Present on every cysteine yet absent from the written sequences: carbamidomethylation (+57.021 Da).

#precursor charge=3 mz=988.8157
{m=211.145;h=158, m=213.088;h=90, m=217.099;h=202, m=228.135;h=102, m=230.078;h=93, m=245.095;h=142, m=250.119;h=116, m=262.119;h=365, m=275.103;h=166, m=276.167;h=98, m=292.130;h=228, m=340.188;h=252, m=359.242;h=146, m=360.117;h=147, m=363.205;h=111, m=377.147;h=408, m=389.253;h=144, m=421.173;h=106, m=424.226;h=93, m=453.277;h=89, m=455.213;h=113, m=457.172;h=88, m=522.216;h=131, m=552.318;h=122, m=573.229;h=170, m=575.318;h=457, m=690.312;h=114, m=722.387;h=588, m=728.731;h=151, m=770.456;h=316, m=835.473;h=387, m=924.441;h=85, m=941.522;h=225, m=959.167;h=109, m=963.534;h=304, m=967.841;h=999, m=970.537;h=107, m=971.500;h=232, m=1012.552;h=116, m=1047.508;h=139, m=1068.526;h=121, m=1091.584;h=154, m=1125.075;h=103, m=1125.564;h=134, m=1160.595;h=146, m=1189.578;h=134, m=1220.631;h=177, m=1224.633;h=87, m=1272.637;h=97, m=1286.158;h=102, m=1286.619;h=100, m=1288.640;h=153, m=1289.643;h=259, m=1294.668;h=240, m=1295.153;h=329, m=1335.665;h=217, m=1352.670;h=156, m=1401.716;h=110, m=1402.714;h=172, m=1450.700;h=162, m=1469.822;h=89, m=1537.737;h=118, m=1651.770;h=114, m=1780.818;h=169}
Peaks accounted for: y3 359.242, y7 770.456, y9 941.522, y10 1012.552, y12 1288.640, y13 1401.716, y25^2+ 1272.637, b3 421.173, b4 522.216, y12-CH4SO 1224.633, b2-H2O 275.103, b6-H2O 690.312, y13 13C 1402.714
Interpretation: (ac)-SYQTSVAQDSLAAAQLEM(ox)AGNPNSIALR (prob. 90%)
Theoretical neutral mass: 2963.4295 Da | Precursor mass error: -1.4 ppm | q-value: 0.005 | Measured neutral mass: 2963.425 Da | Residues whose order the peaks leave open: S1-Q3, S5-Q15, E17-M18, G20-N21, P22-I25, A26-R28
Likely co-fragmented peptide: FNDPIEINLKENSNDEQQLFGELTR/3 at m/z 988.48, with b2 262.119, y2 276.167, b3 377.147, y3 389.253, y5 575.318, y6 722.387, y7 835.473, y8 963.534, y9 1091.584, y10 1220.631, y11 1335.665

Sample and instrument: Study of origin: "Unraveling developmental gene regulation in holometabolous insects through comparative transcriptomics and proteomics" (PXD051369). Species: Bombyx mori. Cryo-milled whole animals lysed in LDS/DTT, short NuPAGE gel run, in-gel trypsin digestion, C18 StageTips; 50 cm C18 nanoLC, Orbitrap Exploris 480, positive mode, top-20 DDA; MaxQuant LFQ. Recorded for this sample: material: whole animal; time: pupa, day 3 post-pupation; stage: pupa. Proteins were cut into peptides with trypsin. Mass spectrometer: Orbitrap Exploris 480. Fragmentation method: HCD.